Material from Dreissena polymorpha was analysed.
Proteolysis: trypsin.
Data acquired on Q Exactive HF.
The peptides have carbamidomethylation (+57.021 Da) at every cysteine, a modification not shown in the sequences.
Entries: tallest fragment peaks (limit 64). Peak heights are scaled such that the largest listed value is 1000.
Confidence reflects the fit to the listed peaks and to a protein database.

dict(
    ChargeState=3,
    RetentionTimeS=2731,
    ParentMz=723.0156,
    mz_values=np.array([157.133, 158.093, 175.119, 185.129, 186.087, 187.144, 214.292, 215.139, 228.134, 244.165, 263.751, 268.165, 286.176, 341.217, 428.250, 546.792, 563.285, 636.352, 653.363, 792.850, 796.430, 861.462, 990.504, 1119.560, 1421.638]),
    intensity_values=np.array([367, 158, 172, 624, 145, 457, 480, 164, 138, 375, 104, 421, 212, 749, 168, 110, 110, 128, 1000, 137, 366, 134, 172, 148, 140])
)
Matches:
#1 LATLNAYDDAEEAHPQSPPK - 90%
Chemical formula: C94H143N25O34; Monoisotopic mass: 2166.0229 Da; Error: +0.9 ppm; Intensity explained: 74%; Bonds covered: 8 of 19; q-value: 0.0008; Protein match: Neuronal membrane glycoprotein M6-b (DPMN_107315, A0A9D4K6X4); Protein's organism: Dreissena polymorpha
Explained peaks:
a2: 157.133
internal NA-CO: 158.093
b2: 185.129
internal NA: 186.087
internal TL-CO: 187.144
internal TL: 215.139
internal LN: 228.134
y2: 244.165
b3-H2O: 268.165
b3: 286.176
y3: 341.217
y4: 428.250
y6: 653.363
y8: 861.462
y9: 990.504